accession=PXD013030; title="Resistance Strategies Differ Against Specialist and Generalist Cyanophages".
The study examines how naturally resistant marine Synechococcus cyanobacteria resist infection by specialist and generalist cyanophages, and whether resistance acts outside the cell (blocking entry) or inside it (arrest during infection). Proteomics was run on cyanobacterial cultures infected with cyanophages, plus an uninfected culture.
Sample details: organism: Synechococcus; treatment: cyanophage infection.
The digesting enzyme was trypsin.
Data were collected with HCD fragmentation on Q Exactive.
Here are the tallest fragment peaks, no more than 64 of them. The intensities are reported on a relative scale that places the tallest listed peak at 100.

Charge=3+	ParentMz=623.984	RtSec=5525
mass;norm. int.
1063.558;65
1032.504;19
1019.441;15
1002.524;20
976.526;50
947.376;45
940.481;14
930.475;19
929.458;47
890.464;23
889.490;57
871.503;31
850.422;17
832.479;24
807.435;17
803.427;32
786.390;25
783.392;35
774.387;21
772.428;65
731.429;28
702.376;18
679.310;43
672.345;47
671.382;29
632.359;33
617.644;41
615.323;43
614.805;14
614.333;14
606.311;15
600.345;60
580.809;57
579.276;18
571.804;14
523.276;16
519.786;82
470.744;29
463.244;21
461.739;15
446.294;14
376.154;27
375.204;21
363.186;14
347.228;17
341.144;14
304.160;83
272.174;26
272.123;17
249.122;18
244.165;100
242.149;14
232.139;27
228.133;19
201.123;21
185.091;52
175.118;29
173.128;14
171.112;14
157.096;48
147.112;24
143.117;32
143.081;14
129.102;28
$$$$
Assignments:
175.118  y(1)
1032.504  y(9)
672.345  y(12)²⁺
786.390  y(15)²⁺
850.422  y(17)²⁺
171.112  b(2)
228.133  b(3)
143.117  a(2)
Best match: GLGAGGNPTIGQK(cam)AAEESR
How sure: speculative
Also possible: GLGAGGNPTIGQKAAE(cam)ESR (speculative); GLGAGGNPTIGQKAAEE(cam)SR (speculative)
The fragments leave the site open.
Observed mass: 1868.930 Da